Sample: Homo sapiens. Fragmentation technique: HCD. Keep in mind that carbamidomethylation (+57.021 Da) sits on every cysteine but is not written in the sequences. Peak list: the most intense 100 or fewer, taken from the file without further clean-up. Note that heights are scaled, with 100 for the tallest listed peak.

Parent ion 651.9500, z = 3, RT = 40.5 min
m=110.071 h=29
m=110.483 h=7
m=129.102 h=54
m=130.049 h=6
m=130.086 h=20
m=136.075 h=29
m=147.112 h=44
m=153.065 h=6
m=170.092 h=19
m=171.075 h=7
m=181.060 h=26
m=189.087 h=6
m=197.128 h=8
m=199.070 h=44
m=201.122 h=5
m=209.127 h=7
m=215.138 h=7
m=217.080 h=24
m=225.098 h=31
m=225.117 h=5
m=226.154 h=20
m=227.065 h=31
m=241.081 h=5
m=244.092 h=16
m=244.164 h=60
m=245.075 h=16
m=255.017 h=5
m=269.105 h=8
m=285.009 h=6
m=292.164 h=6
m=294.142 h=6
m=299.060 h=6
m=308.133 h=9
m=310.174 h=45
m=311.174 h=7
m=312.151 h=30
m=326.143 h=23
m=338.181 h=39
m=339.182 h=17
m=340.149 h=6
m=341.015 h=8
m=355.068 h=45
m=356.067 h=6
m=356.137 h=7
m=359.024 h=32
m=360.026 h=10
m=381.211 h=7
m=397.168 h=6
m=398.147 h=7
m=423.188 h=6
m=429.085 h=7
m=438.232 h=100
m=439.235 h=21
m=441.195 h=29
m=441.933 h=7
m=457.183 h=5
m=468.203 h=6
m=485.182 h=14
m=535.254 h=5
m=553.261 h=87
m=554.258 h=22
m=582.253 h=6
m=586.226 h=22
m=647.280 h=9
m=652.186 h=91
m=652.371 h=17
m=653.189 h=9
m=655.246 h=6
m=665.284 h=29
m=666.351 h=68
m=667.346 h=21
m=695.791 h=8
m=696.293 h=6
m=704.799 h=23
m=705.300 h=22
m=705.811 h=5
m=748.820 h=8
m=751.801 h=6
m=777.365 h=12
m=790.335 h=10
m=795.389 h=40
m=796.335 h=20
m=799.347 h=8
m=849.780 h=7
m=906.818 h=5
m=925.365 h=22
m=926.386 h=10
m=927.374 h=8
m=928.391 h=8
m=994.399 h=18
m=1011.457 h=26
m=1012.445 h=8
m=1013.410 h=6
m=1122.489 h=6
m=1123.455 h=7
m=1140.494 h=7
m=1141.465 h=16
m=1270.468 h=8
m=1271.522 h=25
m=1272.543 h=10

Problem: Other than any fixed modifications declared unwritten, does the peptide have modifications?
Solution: Yes. What should be reported: deamidation on N13.

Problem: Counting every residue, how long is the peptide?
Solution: 17 residues.

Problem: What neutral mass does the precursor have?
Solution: By the relation M = (m/z − 1.00728) × 3, M is 1952.828 Da.

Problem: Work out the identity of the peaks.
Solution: 147.112 = y_1, 310.174 = y_2, 381.211 = y_3, 438.232 = y_4, 553.261 = y_5, 666.351 = y_6, 795.389 = y_7, 1011.457 = y_9, 1140.494 = y_10, 1271.522 = y_11, 704.799 = y_12++, 245.075 = b_2, 129.102 = y_1-H2O, 130.086 = y_1-NH3, 292.164 = y_2-H2O, 777.365 = y_7-H2O, 1122.489 = y_10-H2O, 1123.455 = y_10-NH3, 695.791 = y_12-H2O++, 790.335 = y_14-NH3++, 227.065 = b_2-H2O, 340.149 = b_3-H2O, 441.195 = b_4-H2O, 665.284 = b_6-H2O, 796.335 = b_7-H2O, 925.365 = b_8-H2O, 1141.465 = b_10-H2O, 1270.468 = b_11-H2O, 217.080 = a_2, 171.075 = internal-TS-H2O, 189.087 = internal-TS, 197.128 = internal-IT-H2O, 215.138 = internal-IT, 225.098 = internal-SH, 244.092 = internal-N(deam)GA, 269.105 = internal-HM, 308.133 = internal-TSH-H2O, 326.143 = internal-TSH, 356.137 = internal-SHM, 398.147 = internal-HME, 457.183 = internal-TSHM, 485.182 = internal-SHME, 110.071 = immonium H, 136.075 = immonium Y, 311.174 = y_2 isotope, 439.235 = y_4 isotope, 696.293 = y_12-H2O++ isotope, 705.300 = y_12++ isotope

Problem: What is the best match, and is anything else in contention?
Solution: EDITSHMESEELN(deam)GAYK
Certainty: very high

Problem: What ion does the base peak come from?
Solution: m/z 438.232 represents y_4, namely the last 4 residues (GAYK), charge 1+.

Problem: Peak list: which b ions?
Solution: b2.

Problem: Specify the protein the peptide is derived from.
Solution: Osteopontin (SPP1, P10451), residues 187 to 203.

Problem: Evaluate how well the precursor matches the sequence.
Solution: From the calculated m/z, 651.9509, an error of -1.4 ppm follows.